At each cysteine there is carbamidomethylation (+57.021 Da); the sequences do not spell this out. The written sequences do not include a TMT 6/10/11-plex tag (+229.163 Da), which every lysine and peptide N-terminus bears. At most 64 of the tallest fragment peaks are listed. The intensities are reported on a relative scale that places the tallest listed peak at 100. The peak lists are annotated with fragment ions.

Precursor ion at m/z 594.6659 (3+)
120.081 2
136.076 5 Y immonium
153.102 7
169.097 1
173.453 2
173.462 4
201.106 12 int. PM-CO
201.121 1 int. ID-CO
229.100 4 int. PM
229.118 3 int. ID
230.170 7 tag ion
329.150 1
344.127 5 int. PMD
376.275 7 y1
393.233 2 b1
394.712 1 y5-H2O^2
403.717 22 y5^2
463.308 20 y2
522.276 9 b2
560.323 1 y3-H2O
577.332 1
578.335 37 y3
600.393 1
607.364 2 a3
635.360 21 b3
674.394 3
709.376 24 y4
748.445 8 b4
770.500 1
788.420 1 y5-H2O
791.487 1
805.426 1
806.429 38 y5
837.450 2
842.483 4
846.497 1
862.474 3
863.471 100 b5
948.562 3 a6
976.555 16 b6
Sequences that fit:
1. YELIDIPMDSK - confident
Elemental formula: C75[13C]8H134N14[15N]2O24S
Calculated mass: 1780.9687 Da
Matched intensity: 91%
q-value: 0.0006
Protein's organism: Homo sapiens
Precursor neutral mass: 1780.976 Da
Residues whose order the peaks leave open: none

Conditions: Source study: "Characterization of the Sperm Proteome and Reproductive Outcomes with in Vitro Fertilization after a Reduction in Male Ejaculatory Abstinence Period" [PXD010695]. The sample material stems from Homo sapiens. The sample: material: sperm from semen; clinical group: normal. The digestion used trypsin. Fragmentation by HCD; spectra measured on Orbitrap Fusion.